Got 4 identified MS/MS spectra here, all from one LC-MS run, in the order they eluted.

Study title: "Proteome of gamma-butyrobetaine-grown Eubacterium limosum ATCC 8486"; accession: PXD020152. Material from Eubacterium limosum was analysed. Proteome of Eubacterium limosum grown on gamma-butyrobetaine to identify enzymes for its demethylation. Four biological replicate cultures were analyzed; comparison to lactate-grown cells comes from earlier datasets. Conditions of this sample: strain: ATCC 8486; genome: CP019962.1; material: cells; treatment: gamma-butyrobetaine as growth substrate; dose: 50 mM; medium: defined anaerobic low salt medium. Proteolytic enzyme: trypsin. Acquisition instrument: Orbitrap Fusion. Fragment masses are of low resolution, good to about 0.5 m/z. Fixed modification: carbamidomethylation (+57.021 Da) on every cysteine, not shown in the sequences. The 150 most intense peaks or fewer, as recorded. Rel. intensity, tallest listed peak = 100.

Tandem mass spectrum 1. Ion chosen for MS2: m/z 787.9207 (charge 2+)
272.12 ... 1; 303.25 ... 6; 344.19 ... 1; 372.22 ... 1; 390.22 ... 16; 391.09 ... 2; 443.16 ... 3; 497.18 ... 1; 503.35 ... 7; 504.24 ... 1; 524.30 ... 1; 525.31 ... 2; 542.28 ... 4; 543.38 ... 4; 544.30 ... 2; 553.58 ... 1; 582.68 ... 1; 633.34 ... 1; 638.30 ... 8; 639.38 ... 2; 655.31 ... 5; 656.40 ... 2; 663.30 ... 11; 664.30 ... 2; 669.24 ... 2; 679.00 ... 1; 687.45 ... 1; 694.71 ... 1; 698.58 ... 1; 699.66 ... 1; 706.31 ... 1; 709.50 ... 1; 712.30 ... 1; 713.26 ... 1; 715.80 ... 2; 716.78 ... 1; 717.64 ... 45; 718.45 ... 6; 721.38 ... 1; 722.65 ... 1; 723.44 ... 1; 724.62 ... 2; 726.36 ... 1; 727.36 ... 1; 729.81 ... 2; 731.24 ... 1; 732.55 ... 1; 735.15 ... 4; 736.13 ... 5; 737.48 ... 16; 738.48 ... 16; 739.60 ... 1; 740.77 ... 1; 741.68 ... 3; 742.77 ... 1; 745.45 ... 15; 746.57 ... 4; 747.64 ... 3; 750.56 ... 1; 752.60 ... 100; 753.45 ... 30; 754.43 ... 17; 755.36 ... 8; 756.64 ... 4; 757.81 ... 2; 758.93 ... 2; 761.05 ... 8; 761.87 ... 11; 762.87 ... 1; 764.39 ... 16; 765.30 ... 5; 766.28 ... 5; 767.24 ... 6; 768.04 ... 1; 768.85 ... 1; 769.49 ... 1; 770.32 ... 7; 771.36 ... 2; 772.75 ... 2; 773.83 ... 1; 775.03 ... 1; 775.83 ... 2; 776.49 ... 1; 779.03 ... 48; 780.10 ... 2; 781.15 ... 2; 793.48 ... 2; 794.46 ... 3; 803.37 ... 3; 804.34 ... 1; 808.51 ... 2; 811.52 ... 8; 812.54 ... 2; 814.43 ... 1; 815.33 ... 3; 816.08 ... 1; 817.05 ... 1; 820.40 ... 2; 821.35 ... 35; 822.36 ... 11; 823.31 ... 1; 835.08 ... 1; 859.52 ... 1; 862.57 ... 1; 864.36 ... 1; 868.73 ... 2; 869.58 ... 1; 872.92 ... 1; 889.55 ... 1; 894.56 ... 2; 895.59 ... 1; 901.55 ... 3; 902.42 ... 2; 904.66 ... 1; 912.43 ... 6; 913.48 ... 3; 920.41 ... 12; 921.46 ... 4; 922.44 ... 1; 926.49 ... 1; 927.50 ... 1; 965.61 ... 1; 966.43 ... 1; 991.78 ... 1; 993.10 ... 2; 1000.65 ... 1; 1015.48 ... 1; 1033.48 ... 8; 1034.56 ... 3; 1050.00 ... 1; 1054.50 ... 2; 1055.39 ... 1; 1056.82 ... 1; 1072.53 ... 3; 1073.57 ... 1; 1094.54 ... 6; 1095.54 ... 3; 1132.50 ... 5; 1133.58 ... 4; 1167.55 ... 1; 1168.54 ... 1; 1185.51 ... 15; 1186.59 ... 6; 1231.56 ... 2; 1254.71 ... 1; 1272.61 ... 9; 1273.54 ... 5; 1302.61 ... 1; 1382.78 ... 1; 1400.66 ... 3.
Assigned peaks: 779.03 -> p-H2O 2+, 821.35 -> y7, 754.43 -> b8, 764.39 -> y6, 737.48 -> b8-NH3, 390.22 -> y3, 1185.51 -> b12, 920.41 -> y8, 822.36 -> y7 isotope, 663.30 -> y5, 1272.61 -> b13, 1033.48 -> y9, 811.52 -> b9, 755.36 -> b8 isotope, 638.30 -> b7-NH3, 503.35 -> y4, 303.25 -> y2, 912.43 -> b10, 1186.59 -> b12 isotope, 1132.50 -> y10, 765.30 -> y6 isotope, 1273.54 -> b13 isotope, 655.31 -> b7, 1133.58 -> y10 isotope, 542.28 -> b6, 921.46 -> y8 isotope, 913.48 -> b10 isotope, 794.46 -> b9-NH3, 1400.66 -> b14, 1072.53 -> b11, 803.37 -> y7-H2O, 443.16 -> b5, 1034.56 -> y9 isotope, 894.56 -> b10-H2O, 664.30 -> y5 isotope, 1054.50 -> b11-H2O, 812.54 -> b9 isotope, 656.40 -> b7 isotope, 639.38 -> b7-NH3 isotope, 391.09 -> y3 isotope, 1055.39 -> b11-H2O isotope, 895.59 -> b10-H2O isotope, 1073.57 -> b11 isotope, 504.24 -> y4 isotope
Likeliest peptide: NSAAVVLVGTCISQR
Estimated probability: 0.99
Could also be: none found

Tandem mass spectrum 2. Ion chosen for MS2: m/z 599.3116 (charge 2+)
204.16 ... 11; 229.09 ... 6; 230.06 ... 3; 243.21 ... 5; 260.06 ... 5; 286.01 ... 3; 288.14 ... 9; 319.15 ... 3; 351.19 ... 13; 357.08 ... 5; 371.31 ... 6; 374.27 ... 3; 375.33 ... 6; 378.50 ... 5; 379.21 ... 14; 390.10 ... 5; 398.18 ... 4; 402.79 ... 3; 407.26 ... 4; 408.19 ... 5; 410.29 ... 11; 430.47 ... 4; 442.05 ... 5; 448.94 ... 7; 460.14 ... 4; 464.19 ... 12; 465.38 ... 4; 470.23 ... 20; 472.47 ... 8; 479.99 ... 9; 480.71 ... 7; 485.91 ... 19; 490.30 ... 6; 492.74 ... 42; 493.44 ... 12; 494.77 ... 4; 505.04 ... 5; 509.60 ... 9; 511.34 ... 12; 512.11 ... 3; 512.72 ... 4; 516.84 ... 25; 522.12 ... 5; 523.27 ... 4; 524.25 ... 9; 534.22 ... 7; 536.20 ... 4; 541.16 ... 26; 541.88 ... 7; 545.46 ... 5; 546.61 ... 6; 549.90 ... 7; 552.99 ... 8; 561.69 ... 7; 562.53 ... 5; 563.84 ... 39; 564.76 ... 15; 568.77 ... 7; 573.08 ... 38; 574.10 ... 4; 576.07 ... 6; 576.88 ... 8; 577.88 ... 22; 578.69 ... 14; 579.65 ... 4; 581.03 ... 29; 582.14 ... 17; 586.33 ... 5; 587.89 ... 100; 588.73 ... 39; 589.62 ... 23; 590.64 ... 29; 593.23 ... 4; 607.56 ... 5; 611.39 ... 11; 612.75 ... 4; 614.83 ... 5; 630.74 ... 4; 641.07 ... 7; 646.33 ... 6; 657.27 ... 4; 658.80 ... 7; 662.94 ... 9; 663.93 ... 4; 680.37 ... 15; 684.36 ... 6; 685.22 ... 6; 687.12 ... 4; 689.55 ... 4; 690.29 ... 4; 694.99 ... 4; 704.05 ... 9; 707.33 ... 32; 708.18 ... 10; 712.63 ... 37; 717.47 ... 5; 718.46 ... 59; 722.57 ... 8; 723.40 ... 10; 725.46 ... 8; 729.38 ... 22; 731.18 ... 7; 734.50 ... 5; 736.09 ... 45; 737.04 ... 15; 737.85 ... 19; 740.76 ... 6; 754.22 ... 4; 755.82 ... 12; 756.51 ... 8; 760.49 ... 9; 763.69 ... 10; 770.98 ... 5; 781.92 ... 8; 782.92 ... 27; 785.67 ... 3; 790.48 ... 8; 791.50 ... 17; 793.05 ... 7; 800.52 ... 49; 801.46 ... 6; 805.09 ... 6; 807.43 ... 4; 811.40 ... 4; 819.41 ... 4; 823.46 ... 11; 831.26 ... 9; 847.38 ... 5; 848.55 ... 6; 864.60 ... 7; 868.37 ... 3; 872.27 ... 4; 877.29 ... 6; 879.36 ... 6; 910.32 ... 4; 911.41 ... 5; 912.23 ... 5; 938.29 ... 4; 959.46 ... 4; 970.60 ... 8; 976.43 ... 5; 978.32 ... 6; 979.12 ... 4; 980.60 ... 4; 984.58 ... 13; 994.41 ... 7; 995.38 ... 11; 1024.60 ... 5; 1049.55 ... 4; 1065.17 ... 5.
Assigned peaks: 590.64 -> p-H2O 2+, 791.50 -> y7, 379.21 -> a4, 351.19 -> y3, 464.19 -> y4, 204.16 -> y2, 994.41 -> b9, 260.06 -> b3, 522.12 -> b5, 847.38 -> b8, 465.38 -> y4 isotope, 407.26 -> b4
Likeliest peptide: SGDFDLVLFGK
Estimated probability: 0.90
Could also be: none found

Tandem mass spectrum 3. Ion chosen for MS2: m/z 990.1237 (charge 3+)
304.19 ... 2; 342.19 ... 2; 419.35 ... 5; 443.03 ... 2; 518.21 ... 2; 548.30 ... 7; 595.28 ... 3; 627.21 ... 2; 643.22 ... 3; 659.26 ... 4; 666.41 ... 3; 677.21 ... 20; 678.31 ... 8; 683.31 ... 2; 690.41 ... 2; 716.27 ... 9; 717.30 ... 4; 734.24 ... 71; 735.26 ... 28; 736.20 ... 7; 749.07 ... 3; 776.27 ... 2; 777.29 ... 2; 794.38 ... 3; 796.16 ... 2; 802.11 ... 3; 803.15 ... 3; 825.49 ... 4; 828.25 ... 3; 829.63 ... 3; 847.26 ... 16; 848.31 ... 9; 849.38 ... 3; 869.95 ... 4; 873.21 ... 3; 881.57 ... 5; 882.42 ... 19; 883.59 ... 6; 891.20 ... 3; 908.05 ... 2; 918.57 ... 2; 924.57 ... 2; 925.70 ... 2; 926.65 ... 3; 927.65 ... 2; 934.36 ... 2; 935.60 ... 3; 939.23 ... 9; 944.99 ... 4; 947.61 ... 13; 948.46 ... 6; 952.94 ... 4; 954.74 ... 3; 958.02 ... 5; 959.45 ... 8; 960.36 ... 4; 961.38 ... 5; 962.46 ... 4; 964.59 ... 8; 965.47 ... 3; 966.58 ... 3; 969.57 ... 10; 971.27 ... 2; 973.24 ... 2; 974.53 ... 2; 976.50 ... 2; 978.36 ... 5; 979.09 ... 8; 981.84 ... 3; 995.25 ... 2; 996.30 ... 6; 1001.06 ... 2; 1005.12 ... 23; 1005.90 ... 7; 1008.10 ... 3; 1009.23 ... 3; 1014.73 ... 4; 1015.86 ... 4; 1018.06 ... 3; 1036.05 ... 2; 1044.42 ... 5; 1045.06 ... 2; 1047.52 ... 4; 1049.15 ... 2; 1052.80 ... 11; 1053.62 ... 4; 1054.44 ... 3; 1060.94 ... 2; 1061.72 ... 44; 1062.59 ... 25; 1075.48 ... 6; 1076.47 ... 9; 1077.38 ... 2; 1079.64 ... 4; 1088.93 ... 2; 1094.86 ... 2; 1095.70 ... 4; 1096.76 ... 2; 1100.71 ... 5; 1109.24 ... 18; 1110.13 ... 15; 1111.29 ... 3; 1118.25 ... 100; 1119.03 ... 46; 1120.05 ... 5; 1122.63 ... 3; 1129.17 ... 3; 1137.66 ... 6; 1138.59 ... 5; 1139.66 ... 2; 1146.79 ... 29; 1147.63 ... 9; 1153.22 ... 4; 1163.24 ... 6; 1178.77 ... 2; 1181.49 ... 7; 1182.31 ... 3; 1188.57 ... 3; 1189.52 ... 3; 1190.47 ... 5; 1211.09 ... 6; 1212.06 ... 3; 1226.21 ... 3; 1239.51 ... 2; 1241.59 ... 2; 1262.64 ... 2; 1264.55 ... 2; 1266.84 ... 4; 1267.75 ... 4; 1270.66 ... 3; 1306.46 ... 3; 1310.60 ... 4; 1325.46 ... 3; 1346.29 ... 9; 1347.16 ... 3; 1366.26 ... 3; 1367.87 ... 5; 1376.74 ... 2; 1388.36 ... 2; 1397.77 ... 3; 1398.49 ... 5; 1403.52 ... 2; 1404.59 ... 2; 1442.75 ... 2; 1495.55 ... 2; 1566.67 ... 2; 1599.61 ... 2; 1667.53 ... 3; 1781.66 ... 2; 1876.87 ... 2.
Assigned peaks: 1118.25 -> b21 2+, 734.24 -> y6, 1061.72 -> b20 2+, 1146.79 -> b22 2+, 735.26 -> y6 isotope, 1005.12 -> b19 2+, 677.21 -> y5, 1109.24 -> b21-H2O 2+, 847.26 -> y7, 947.61 -> b18 2+, 716.27 -> y6-H2O, 848.31 -> y7 isotope, 678.31 -> y5 isotope, 1181.49 -> b11, 548.30 -> y4, 1075.48 -> y9, 1044.42 -> y19 2+, 659.26 -> y5-H2O, 1226.21 -> y22 2+, 1667.53 -> b16, 1182.31 -> b11 isotope, 1188.57 -> y10, 794.38 -> b7, 995.25 -> b9, 518.21 -> b5, 776.27 -> b7-H2O, 1495.55 -> b14, 304.19 -> y2, 1566.67 -> b15
Likeliest peptide: SLSTEFESNADGQEATLLDLIGEEDER
Estimated probability: 0.99
Could also be: none found

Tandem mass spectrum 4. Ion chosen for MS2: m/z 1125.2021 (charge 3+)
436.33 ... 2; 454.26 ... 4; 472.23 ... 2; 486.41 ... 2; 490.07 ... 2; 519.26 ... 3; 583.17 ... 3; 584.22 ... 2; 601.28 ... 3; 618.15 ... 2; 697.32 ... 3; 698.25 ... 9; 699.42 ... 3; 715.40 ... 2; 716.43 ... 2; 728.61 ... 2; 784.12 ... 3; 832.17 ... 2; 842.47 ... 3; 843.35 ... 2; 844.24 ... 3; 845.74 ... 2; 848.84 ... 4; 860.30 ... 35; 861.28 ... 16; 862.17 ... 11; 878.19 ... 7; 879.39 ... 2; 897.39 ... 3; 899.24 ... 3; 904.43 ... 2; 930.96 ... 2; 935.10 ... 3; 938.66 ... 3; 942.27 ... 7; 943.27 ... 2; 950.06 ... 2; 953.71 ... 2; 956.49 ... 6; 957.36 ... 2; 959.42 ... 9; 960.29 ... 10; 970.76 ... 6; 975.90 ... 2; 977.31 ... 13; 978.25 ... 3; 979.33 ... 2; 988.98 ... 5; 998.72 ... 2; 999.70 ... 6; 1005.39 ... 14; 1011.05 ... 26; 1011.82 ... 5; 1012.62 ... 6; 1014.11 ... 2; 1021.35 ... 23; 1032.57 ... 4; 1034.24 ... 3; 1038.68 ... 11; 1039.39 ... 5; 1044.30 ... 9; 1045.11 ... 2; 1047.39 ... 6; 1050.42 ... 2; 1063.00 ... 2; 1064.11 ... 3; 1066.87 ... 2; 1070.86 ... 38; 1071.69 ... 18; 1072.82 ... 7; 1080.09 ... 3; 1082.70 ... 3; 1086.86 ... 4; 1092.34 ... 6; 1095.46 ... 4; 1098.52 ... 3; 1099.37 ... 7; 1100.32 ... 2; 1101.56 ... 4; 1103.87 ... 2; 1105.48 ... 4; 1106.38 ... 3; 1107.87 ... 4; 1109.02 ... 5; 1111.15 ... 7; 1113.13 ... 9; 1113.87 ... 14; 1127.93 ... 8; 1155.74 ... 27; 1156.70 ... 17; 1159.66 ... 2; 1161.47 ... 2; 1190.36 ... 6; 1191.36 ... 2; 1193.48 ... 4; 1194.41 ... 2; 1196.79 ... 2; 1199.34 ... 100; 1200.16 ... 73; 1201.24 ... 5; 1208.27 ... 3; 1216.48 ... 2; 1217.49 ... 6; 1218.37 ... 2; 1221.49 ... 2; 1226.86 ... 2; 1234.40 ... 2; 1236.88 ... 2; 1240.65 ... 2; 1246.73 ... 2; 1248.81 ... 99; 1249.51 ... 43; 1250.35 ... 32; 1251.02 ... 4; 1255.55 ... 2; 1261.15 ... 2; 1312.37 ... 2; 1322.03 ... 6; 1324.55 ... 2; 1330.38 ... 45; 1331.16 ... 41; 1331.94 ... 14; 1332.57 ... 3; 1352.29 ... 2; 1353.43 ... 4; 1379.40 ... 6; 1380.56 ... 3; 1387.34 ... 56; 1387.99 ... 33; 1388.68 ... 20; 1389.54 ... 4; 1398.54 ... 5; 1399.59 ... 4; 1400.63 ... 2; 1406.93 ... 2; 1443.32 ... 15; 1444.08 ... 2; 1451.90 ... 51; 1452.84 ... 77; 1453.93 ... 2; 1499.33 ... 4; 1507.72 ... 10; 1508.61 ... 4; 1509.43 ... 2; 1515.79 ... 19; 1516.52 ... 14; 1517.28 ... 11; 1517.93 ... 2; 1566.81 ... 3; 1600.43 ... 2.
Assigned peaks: 1199.34 -> y21 2+, 1248.81 -> y22 2+, 1387.34 -> y24 2+, 1451.90 -> y25 2+, 1330.38 -> y23 2+, 1070.86 -> y18 2+, 860.30 -> y7, 1155.74 -> y20 2+, 1011.05 -> y26 3+, 1021.35 -> y17 2+, 1515.79 -> y26 2+, 861.28 -> y7 isotope, 977.31 -> b8, 698.25 -> b6-NH3, 959.42 -> b8-H2O, 956.49 -> y16 2+, 1193.48 -> y10, 842.47 -> y7-H2O, 1566.81 -> y13, 519.26 -> y4, 699.42 -> b6-NH3 isotope, 697.32 -> b6-H2O, 978.25 -> b8 isotope, 472.23 -> b4, 1194.41 -> y10 isotope, 843.35 -> y7-H2O isotope
Likeliest peptide: EDVQENYVSAVVEDTELFLSMDELVDKEK
Estimated probability: 0.99
Could also be: none found